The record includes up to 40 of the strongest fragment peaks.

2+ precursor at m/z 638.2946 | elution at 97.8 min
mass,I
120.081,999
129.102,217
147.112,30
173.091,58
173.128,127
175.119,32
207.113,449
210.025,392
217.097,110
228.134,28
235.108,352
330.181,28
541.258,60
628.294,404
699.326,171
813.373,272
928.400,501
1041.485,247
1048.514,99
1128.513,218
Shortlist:
  FSLDNASGSSYK 99%
Explained intensity: 85%; Bond coverage: 8 of 11; Protein match: Peptidase M14 domain-containing protein (PP_2364, Q88KC6); Position in protein: 61-72; Species: Pseudomonas putida; Observed mass: 1274.575 Da; Stretches of unproven order: G8-Y11
Peak identities:
ion	m/z
immonium F	120.081
y9	928.400
a2	207.113
y6	628.294
b2	235.108
y8	813.373
y10	1041.485
y11	1128.513
y1-H2O	129.102
y7	699.326
b2-H2O	217.097
y5	541.258
y1	147.112
b3-H2O	330.181

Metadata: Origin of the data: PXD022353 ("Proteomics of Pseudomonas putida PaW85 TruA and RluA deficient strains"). Taxonomy: Pseudomonas putida KT2440. Recorded for this sample: strain: PaW85 (KT2440 isogenic); material: whole cells; genotype: truA deletion; medium: M9 glucose + casamino acids; time: mid-log phase. Cleavage enzyme: trypsin. For these measurements the instrument was LTQ Orbitrap XL.